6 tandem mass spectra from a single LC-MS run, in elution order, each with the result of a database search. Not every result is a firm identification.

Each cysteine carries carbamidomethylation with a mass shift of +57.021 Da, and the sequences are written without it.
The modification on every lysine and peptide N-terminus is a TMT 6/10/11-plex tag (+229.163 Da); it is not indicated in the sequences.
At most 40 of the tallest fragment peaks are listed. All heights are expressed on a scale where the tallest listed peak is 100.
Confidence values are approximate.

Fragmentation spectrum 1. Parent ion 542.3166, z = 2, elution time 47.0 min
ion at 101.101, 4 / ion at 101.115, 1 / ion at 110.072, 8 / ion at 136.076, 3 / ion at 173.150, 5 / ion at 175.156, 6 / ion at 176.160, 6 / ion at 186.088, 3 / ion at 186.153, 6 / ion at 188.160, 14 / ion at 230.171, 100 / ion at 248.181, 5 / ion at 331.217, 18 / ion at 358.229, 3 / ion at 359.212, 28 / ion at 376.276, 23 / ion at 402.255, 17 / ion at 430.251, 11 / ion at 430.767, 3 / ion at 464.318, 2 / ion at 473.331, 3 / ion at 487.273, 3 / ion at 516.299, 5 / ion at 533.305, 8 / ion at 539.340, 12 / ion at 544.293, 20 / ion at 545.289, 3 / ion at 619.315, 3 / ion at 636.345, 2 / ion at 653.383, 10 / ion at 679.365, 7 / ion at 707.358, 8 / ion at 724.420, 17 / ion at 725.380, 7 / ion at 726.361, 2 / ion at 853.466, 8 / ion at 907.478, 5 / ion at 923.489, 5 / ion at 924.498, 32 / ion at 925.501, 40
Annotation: -
Matches: none found

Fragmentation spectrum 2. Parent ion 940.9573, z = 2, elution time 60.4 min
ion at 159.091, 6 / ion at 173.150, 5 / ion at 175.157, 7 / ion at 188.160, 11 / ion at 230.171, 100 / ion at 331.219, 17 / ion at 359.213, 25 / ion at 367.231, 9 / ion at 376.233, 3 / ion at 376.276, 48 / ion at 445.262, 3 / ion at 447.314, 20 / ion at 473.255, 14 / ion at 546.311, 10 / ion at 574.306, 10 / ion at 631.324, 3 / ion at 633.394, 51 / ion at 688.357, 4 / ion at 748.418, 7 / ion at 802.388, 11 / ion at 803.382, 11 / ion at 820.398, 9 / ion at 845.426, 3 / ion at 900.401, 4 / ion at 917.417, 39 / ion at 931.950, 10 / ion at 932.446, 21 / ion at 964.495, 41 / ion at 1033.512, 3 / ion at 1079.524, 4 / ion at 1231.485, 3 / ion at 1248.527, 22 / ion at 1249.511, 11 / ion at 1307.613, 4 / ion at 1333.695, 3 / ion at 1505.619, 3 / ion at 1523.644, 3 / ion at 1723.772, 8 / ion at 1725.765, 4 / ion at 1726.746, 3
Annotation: 376.276 [y1], 447.314 [y2], 633.394 [y3], 748.418 [y4], 964.495 [y6], 1079.524 [y7], 1307.613 [y10], 359.213 [b1], 473.255 [b2], 574.306 [b3], 631.324 [b4], 688.357 [b5], 802.388 [b6], 917.417 [b7], 1248.527 [b10], 1505.619 [b12], 900.401 [b7-NH3], 1231.485 [b10-NH3], 331.219 [a1], 445.262 [a2], 546.311 [a3], 931.950 [prec-H2O^2], 932.446 [prec-NH3^2], 159.091 [Imm-W], 230.171 [intact tag]
Matches:
  ENTGGNN[+0.9840]SEDWAK (high, 99%)

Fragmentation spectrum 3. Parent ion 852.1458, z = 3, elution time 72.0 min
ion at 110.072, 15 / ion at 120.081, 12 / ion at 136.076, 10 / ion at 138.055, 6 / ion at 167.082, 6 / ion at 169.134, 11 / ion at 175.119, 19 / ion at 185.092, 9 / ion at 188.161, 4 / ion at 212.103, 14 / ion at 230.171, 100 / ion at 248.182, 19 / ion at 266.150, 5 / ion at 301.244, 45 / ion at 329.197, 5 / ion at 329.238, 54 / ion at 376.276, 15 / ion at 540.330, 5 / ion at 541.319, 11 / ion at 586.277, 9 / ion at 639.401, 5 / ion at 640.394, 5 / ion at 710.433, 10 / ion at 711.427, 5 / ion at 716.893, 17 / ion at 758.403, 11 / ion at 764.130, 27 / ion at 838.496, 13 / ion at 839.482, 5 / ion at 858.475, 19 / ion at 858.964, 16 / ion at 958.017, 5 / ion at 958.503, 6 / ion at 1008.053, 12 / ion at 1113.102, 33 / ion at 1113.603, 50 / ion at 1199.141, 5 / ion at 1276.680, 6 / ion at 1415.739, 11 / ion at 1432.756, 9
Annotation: 175.119 [y1], 329.197 [y3], 586.277 [y5], 1432.756 [y14], 716.893 [y14^2], 858.475 [y17^2], 958.017 [y19^2], 1113.102 [y22^2], 329.238 [b1], 540.330 [b3], 639.401 [b4], 710.433 [b5], 838.496 [b6], 1415.739 [y14-NH3], 301.244 [a1], 167.082 [int PS-H2O], 185.092 [int PS], 212.103 [int PN], 230.171 [intact tag], 1113.603 [y22^2 iso1]
Matches:
  VPNVAQPSVPVAAGPVVRPCPGR via the M+1 peak (medium, 70%)
  VPNVAQ[+0.9840]PSVPVAAGPVVRPCPGR (very low, 10%)
  VPN[+0.9840]VAQPSVPVAAGPVVRPCPGR (very low, 10%)

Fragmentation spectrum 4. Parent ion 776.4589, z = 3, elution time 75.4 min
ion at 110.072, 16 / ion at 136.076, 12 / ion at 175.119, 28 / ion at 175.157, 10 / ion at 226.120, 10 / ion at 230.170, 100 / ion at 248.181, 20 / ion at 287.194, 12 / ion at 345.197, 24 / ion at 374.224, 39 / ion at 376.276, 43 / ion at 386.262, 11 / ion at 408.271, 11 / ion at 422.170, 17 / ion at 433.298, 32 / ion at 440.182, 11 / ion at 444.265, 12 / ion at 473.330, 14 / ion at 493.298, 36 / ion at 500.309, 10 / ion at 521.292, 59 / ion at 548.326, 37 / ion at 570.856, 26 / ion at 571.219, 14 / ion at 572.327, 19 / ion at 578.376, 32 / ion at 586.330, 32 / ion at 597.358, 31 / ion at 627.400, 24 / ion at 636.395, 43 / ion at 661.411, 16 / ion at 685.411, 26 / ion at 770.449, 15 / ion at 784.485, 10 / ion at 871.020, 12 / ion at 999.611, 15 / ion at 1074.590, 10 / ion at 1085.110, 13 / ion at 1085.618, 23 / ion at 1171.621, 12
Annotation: 376.276 [y1], 1074.590 [y7], 408.271 [b3^2], 570.856 [b6^2], 627.400 [b7^2], 770.449 [prec-H2O^3], 230.170 [intact tag]
Matches:
  EVKPVELPN[+0.9840]CNLVK (very low, 20%)
  EVKPVELPNCN[+0.9840]LVK (very low, 20%)
The site of the modification is ambiguous.

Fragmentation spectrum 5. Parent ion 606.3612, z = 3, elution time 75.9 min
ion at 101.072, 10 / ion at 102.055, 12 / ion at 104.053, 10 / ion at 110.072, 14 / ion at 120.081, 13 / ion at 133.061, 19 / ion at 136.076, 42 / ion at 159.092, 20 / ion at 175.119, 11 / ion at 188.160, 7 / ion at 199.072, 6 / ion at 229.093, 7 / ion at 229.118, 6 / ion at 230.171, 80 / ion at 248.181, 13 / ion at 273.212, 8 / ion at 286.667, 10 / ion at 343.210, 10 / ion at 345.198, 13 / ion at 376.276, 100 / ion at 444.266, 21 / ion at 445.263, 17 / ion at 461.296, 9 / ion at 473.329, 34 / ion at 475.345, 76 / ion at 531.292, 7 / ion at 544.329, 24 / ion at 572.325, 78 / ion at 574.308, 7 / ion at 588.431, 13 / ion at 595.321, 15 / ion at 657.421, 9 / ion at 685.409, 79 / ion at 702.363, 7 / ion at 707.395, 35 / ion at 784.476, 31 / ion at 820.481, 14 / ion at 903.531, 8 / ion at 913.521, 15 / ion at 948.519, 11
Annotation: 175.119 [y1], 544.329 [y4], 948.519 [y7], 531.292 [y8^2], 101.072 [Imm-Q], 102.055 [Imm-E], 120.081 [Imm-F], 159.092 [Imm-W], 230.171 [intact tag]
Matches:
  LEGLLIAWFQQIR via the M+1 peak (very low, 30%)

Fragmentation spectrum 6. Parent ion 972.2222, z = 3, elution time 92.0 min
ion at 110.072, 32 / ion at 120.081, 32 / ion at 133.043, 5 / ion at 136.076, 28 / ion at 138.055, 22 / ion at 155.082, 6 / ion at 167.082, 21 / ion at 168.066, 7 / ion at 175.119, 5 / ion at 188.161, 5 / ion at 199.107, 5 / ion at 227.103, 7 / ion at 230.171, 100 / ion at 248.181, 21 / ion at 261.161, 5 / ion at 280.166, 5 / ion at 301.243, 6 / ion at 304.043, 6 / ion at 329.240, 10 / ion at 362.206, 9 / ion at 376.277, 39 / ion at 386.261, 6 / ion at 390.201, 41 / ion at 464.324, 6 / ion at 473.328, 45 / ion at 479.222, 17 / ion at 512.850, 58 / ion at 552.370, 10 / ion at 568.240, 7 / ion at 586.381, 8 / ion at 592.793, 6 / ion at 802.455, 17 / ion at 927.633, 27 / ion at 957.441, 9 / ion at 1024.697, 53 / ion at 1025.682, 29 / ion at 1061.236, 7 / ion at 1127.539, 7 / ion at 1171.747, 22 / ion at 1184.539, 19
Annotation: 376.277 [y1], 473.328 [y2], 927.633 [y4], 464.324 [y4^2], 1024.697 [y5], 512.850 [y5^2], 1171.747 [y6], 586.381 [y6^2], 390.201 [b1], 957.441 [b6], 1127.539 [b8], 362.206 [a1], 155.082 [int GP], 199.107 [int PE-CO], 227.103 [int PE], 261.161 [int IF], 552.370 [int PPK], 568.240 [int PPPEM[+15.9949]], 120.081 [Imm-F], 133.043 [Imm-C(cam)], 230.171 [intact tag]
Matches:
  CPPPEM[+15.9949]LGGPSIFIFPPKPK via the M+2 peak (fairly high, 85%)

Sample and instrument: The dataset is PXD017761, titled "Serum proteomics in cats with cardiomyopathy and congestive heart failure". Sample source (organism): Felis catus. The protease used was trypsin. MS instrument: Q Exactive.